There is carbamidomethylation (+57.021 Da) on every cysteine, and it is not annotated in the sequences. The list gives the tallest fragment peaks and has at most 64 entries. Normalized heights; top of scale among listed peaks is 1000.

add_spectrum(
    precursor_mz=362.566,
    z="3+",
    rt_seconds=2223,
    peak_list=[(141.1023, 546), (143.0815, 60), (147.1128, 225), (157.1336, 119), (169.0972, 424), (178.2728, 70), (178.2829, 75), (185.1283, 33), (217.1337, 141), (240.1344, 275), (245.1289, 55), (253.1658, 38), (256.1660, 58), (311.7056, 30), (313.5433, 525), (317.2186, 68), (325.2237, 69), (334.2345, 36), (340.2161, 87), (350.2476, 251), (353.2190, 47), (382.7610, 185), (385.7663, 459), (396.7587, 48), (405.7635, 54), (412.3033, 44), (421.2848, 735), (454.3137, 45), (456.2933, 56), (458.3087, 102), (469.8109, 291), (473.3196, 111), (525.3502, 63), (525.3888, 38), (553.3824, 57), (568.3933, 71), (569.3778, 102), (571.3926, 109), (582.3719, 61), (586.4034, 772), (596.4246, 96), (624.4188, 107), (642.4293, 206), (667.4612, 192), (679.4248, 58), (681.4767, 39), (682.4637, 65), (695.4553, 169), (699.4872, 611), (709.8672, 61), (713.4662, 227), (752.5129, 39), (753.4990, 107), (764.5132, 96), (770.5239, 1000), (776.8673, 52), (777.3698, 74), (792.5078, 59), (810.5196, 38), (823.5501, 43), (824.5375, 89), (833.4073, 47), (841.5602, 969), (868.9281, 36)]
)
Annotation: {"y1+": 147.11, "y3+": 317.22, "y4+": 473.32, "y5+": 586.40, "y6+": 699.49, "y6++": 350.25, "y7+": 770.52, "y7++": 385.77, "y8+": 841.56, "y8++": 421.28, "y9++": 469.81, "y9+++": 313.54, "b2+": 245.13, "y4-NH3+": 456.29, "y5-NH3+": 569.38, "y6-NH3+": 682.46, "y7-NH3+": 753.50, "y8-NH3+": 824.54, "a2+": 217.13, "int(PA-CO)": 141.10, "int(AA)": 143.08, "int(AI-CO)": 157.13, "int(PA)": 169.10, "int(AI)": 185.13, "int(PAA)": 240.13, "int(AAI)": 256.17, "int(PAAI)": 353.22, "int(AILR)": 454.31}
Best candidate: FPAAILRGLK (99%)
Modifications: none; Calculated monoisotopic mass: 1084.6757 Da; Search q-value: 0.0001

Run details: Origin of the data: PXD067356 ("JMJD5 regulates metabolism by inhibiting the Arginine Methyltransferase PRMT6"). Species in the dataset: Homo sapiens and Mus musculus. Recorded for this sample: genotype: JMJD5 wild type. Proteins were cut into peptides with trypsin. The spectra come from Orbitrap Fusion Lumos, and fragmentation was by HCD.